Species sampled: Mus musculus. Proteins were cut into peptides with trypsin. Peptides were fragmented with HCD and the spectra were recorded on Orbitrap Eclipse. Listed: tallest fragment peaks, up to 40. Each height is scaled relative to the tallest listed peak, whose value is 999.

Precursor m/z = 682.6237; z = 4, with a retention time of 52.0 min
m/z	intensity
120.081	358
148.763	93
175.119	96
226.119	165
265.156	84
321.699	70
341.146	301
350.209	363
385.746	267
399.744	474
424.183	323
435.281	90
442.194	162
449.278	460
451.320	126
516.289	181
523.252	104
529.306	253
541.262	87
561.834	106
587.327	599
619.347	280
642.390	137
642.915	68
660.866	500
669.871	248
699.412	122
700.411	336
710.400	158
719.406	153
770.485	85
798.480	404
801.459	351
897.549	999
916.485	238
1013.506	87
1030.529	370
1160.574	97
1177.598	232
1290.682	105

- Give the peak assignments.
  y1 +R: 175.119
y4 +NNI: 516.289
y5 +A: 587.327
y6 +I: 700.411
y7 +T: 801.459
y8 +D: 916.485
y9 +N: 1030.529
y10 +F: 1177.598
y11 +L: 1290.682
b2 +(+304.21)-SH: 529.306
b2++: 265.156
b3 +I: 642.390
b3++: 321.699
b4 +G: 699.412
b4++: 350.209
b5 +V: 798.480
b5++: 399.744
b6 +V: 897.549
b6++: 449.278
b8++ +PQ: 561.834
b9++ +D: 619.347
b10++ +T: 669.871
b11++ +V: 719.406
y9-NH3: 1013.506
y10-NH3: 1160.574
b10-H2O++: 660.866
b11-H2O++: 710.400
a5: 770.485
internal PQ: 226.119
internal PQD: 341.146
internal PQDT: 442.194
internal PQDTV: 541.262
immonium F: 120.081

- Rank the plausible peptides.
  1. (+304.21)-SHIGVVPQDTVLFNDTIANNIR	99%

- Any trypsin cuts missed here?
  No missed cleavages.

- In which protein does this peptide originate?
  ATP-binding cassette sub-family B member 6 (Abcb6, Q9DC29), residues 664 to 685.

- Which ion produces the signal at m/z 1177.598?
  The m/z 1177.598 peak is y10, meaning the last 10 residues (FNDTIANNIR), charge 1+.

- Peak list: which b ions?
  b2, b3, b4, b5, b6, b8, b9, b10 and b11.